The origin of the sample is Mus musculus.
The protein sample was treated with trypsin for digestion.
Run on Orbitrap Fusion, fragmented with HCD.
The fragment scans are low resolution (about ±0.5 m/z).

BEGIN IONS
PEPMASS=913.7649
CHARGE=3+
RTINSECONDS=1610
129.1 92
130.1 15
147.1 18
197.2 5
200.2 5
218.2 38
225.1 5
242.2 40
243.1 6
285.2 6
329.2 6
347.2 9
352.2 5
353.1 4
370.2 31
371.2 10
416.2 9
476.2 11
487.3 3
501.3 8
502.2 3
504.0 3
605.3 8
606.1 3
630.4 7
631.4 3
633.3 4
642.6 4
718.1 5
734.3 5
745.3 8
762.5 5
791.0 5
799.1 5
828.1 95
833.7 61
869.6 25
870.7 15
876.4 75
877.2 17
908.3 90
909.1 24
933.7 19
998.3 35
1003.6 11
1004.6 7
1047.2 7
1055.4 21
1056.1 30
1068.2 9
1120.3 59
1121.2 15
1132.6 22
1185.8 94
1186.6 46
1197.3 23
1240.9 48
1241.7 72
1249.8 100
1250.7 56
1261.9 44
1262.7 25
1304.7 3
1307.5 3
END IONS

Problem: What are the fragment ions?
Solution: 147.1 = y1 +K, 218.2 = y2 +A, 347.2 = y3 +E, 476.2 = y4 +E, 605.3 = y5 +E, 734.3 = y6 +E, 869.6 = y14++, 933.7 = y15++ +K, 998.3 = y16++ +E, 1055.4 = y17++ +D, 1120.3 = y18++ +E, 1185.8 = y19++ +M, 791.0 = y19+++, 1249.8 = y20++ +Q, 833.7 = y20+++, 876.4 = y21+++ +K, 242.2 = b2 +LK, 370.2 = b3 +Q, 501.3 = b4 +M, 630.4 = b5 +E, 745.3 = b6 +D, 1003.6 = b16++, 1068.2 = b17++ +E, 1132.6 = b18++ +E, 1197.3 = b19++ +E, 1261.9 = b20++ +E, 129.1 = y1-H2O, 200.2 = y2-H2O, 329.2 = y3-H2O, 1304.7 = y21-H2O++, 225.1 = b2-NH3, 352.2 = b3-H2O, 371.2 = b3 13C, 502.2 = b4 13C, 606.1 = y5 13C, 631.4 = b5 13C

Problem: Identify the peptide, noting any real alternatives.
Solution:
1. LKQMEDEKNSFREQLEEEEEAK - very strong

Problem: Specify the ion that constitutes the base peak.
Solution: At m/z 1249.8: y20++, corresponding to the last 20 residues (QMEDEKNSFREQLEEEEEAK), charge 2+.

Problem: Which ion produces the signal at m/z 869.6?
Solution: Ion y14++ is the peak at m/z 869.6: the last 14 residues (NSFREQLEEEEEAK), charge 2+.